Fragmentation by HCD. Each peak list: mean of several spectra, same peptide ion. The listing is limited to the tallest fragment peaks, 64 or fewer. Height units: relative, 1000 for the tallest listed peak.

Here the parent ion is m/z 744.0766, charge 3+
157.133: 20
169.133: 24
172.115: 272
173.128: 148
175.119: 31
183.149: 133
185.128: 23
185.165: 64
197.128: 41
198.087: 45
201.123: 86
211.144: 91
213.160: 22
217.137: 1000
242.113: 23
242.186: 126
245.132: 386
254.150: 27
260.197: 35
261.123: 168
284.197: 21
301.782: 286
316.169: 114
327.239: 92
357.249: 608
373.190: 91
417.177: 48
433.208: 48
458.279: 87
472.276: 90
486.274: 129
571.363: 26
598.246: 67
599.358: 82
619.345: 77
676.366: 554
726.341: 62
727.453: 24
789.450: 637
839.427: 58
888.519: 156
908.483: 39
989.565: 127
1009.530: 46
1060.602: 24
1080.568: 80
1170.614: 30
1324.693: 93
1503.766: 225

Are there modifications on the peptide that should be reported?
No reportable modification.

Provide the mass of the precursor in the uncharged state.
The m/z less the proton mass (1.00728), all multiplied by 3, is 2229.208 Da.

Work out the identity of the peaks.
y2 260.197, y3 357.249, y4 472.276, y5 619.345, y6 676.366, y7 789.450, y8 888.519, y9 989.565, y10 1060.602, y15 1503.766, b2 245.132, b3 316.169, b4 373.190, b5 486.274, b6 599.358, b7 727.453, b12 1170.614, y2-H2O 242.186, b10-NH3 1009.530, b14-H2O 1324.693, a2 217.137, a5 458.279, a6 571.363, internal LA-CO 157.133, internal TV-CO 173.128, internal PI-CO 183.149, internal LA 185.128, internal VI-CO 185.165, internal TV 201.123, internal PI 211.144, internal VI 213.160, internal GLL 284.197, internal GFDP 417.177, internal IGFD 433.208

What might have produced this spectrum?
MLAGLLKPDSGSATVIGFDPIK, confident

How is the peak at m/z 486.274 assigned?
The signal at m/z 486.274 corresponds to b5, namely the first 5 residues (MLAGL), charge 1+.

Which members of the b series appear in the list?
b2, b3, b4, b5, b6, b7 and b12.